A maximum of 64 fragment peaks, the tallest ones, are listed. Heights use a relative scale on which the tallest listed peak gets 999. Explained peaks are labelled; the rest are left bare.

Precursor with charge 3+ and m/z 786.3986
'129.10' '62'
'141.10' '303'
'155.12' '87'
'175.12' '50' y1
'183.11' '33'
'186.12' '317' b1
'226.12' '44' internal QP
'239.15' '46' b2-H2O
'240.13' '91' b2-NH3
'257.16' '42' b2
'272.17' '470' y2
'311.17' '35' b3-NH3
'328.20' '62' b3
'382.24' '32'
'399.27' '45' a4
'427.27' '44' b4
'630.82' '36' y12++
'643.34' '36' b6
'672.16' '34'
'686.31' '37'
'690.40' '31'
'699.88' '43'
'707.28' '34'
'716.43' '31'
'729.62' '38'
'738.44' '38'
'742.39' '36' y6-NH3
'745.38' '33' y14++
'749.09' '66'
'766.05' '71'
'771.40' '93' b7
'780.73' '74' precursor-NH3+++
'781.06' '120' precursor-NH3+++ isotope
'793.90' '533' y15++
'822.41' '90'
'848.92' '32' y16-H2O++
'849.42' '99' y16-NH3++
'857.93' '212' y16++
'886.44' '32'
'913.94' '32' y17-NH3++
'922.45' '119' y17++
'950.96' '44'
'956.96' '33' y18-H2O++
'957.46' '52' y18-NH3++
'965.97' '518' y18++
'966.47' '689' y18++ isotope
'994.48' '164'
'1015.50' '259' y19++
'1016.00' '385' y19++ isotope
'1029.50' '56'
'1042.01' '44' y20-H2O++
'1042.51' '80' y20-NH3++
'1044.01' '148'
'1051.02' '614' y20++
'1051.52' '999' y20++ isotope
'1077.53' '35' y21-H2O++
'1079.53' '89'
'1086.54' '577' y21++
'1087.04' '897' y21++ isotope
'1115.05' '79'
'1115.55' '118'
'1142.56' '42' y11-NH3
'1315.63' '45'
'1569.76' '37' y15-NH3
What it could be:
1. [Carbamidomethyl]-KAAVSEQPQTTGGSQATTREPR [low, 50%]
2. K[Carbamidomethyl]AAVSEQPQTTGGSQATTREPR [low, 40%]
Localization is not certain.
From protein: Ladinin-1 (Lad1, P57016) | Position in protein: 299-320

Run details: Sample origin: Mus musculus. Conditions of this sample: material: keratinocytes; genotype: Cre-inducible TurboID-MAP3K1 transgenic. Proteins were cut into peptides with trypsin. Note that the data were acquired on Orbitrap Eclipse with HCD fragmentation.